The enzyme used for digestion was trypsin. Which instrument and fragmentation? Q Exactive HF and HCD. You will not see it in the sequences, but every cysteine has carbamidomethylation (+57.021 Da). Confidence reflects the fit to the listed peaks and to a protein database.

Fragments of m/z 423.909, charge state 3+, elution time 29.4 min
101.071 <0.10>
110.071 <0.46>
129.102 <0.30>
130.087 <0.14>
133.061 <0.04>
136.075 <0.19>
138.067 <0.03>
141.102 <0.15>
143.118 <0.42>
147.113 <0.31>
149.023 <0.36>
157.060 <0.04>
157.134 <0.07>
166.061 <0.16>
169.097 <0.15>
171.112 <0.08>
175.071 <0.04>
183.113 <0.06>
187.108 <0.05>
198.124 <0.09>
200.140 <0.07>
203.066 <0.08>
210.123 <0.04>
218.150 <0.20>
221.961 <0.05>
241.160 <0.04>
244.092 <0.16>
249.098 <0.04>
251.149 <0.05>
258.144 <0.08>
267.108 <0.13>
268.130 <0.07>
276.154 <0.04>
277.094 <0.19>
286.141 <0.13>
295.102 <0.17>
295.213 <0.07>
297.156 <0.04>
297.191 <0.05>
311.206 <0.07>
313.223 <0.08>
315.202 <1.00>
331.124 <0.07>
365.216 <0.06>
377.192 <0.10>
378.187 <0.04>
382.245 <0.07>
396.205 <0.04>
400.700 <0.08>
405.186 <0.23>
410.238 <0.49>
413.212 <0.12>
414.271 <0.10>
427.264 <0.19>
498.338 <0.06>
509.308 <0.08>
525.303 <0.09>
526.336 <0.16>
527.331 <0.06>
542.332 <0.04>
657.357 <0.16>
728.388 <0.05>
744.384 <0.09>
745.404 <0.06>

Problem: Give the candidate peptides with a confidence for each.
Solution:
  KAINVSDQVPAK	almost certain, 99%

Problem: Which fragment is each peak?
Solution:
147.11: y1
218.15: y2
315.20: y3
414.27: y4
542.33: y5
657.36: y6
744.38: y7
200.14: b2
313.22: b3
427.26: b4
526.34: b5
728.39: b7
129.10: y1-H2O
130.09: y1-NH3
297.19: y3-H2O
525.30: y5-NH3
183.11: b2-NH3
295.21: b3-H2O
410.24: b4-NH3
509.31: b5-NH3
498.34: a5
331.12: int SDQ
101.07: imm Q

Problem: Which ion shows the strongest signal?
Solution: The m/z 315.202 peak is y3, meaning the last 3 residues (PAK), charge 1+.

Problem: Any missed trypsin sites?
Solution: 1 missed, following K1.

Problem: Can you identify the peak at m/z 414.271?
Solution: m/z 414.271 is identified as y4, representing the last 4 residues (VPAK), charge 1+.

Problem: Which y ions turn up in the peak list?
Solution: y1, y2, y3, y4, y5, y6 and y7.